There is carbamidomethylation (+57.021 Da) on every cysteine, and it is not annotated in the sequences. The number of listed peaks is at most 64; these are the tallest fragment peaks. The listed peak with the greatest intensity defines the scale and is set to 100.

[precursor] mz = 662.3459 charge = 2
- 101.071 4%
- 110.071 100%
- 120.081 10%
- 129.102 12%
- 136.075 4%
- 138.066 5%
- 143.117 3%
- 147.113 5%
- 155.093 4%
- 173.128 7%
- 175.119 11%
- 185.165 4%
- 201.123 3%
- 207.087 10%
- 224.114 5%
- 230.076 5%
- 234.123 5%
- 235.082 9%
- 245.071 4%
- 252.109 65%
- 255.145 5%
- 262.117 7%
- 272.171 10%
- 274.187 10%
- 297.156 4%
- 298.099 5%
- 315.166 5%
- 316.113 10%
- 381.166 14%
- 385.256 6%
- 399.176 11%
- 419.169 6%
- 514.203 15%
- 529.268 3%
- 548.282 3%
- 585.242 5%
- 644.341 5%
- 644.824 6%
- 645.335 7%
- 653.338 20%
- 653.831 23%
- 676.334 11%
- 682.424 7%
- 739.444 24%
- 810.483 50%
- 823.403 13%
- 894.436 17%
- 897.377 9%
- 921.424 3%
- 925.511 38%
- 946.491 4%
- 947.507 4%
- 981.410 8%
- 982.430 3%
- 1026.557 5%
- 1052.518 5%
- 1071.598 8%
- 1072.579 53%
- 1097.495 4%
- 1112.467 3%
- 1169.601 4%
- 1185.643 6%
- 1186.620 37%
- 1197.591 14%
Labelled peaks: {"110.071": "imm(H)", "120.081": "imm(F)", "173.128": "int(SI-CO)", "175.119": "y1", "201.123": "int(SI)", "224.114": "a2", "234.123": "int(NF-CO)", "235.082": "b2-NH3", "252.109": "b2", "255.145": "y2-NH3", "262.117": "int(NF)", "272.171": "y2", "381.166": "b3-H2O", "385.256": "y3", "399.176": "b3", "514.203": "b4", "585.242": "b5", "653.338": "prec-H2O²⁺", "653.831": "prec-NH3²⁺", "682.424": "y6", "739.444": "y7", "810.483": "y8", "921.424": "b9-H2O", "925.511": "y9", "1052.518": "b10", "1072.579": "y10", "1169.601": "y11-NH3", "1186.620": "y11"}
Best match: HNFN[+0.9840]AGPSILPR
Reliability: confident
PTMs: deamidation on N4 | Precursor mass error: +3.1 ppm | Backbone bonds with an ion: 9 of 11 | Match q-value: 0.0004 | Measured neutral mass: 1322.677 Da | Residues the ladder does not order: P7-I9

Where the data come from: Peptides were produced with trypsin as the protease. MS/MS on Orbitrap Exploris 480, fragmentation by HCD.